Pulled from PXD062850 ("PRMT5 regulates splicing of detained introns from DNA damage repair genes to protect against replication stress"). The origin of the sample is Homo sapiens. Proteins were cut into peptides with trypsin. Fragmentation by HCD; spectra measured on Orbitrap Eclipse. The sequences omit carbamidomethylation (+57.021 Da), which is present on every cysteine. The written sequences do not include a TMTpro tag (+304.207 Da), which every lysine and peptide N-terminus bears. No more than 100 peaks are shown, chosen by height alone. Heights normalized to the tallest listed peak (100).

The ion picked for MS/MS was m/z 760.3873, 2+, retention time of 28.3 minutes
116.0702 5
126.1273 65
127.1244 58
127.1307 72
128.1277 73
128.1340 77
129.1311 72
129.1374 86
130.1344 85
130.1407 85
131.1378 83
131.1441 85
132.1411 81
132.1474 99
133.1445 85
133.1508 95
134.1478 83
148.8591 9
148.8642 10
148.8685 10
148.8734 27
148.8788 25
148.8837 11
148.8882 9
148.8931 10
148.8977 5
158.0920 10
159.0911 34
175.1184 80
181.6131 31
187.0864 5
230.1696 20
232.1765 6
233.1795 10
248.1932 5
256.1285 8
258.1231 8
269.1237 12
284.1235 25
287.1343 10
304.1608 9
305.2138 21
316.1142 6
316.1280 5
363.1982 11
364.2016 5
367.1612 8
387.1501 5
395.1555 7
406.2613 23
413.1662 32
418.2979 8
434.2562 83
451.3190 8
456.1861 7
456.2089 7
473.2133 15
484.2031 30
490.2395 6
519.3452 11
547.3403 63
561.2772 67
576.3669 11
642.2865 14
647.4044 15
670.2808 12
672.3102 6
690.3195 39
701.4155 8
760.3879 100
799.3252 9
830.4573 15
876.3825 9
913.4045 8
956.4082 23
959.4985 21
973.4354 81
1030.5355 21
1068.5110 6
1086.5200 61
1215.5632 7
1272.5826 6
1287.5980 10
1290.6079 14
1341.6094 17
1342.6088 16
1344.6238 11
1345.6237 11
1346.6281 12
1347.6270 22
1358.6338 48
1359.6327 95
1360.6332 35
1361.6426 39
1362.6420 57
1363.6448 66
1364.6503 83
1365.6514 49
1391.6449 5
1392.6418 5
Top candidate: ELPGEEAWER
Match probability: 0.99
Mods: only the fixed ones
Calculated monoisotopic mass: 1518.7639 Da
Error: -2.5 ppm
Intensity explained: 70%
Bond coverage: 9 of 9
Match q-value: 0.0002
Protein match: Protein KHNYN (KHNYN, O15037)
Protein's organism: Homo sapiens
Order not shown by the fragments: none
Peak annotations: 126.1273 = reporter ion | 127.1244 = reporter ion | 127.1307 = reporter ion | 128.1277 = reporter ion | 128.1340 = reporter ion | 129.1311 = reporter ion | 129.1374 = reporter ion | 130.1344 = reporter ion | 130.1407 = reporter ion | 131.1378 = reporter ion | 131.1441 = reporter ion | 132.1411 = reporter ion | 132.1474 = reporter ion | 133.1445 = reporter ion | 133.1508 = reporter ion | 134.1478 = reporter ion | 158.0920 = y1-NH3 | 159.0911 = immonium W | 175.1184 = y1 | 284.1235 = int(PGE) | 287.1343 = y2-NH3 | 304.1608 = y2 | 305.2138 = tag ion | 316.1142 = int(GEE) | 387.1501 = int(GEEA) | 406.2613 = a1 | 413.1662 = int(PGEE) | 434.2562 = b1 | 473.2133 = y3-NH3 | 484.2031 = int(PGEEA) | 490.2395 = y3 | 519.3452 = a2 | 547.3403 = b2 | 561.2772 = y4 | 670.2808 = int(PGEEAW) | 672.3102 = y5-H2O | 690.3195 = y5 | 701.4155 = b4 | 760.3879 = precursor++ | 830.4573 = b5 | 876.3825 = y7 | 956.4082 = y8-NH3 | 959.4985 = b6 | 973.4354 = y8 | 1030.5355 = b7 | 1068.5110 = y9-H2O | 1086.5200 = y9